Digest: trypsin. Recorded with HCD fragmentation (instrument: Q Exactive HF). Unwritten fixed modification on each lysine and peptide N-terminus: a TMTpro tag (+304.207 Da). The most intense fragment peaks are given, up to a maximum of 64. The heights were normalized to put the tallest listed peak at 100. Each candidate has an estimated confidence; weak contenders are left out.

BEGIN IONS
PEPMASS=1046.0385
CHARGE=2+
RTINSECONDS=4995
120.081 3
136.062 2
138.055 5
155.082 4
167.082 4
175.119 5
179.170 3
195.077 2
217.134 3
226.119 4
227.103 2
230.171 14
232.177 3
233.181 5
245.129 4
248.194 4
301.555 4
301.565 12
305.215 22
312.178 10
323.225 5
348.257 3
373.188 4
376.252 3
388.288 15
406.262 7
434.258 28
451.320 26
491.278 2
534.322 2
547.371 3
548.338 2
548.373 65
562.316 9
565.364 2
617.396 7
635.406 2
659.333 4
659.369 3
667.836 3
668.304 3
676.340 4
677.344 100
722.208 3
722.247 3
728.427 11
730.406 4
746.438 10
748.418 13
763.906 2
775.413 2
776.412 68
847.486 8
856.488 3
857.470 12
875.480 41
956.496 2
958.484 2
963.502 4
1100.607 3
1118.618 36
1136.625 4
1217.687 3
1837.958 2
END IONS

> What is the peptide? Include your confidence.
EQDVVPFQES(ph)PK (99%)

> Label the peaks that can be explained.
120.08 (imm F), 217.13 (int. PF-CO), 245.13 (int. PF), 305.22 (whole tag), 373.19 (int. PFQ), 406.26 (a1), 434.26 (b1), 451.32 (y1), 534.32 (a2), 548.37 (y2), 562.32 (b2), 617.40 (y3-H3PO4), 659.33 (b3-H2O), 677.34 (b3), 746.44 (y4-H3PO4), 748.42 (a4), 776.41 (b4), 847.49 (a5), 857.47 (b5-H2O), 875.48 (b5), 1118.62 (y7-H3PO4), 1217.69 (y8-H3PO4)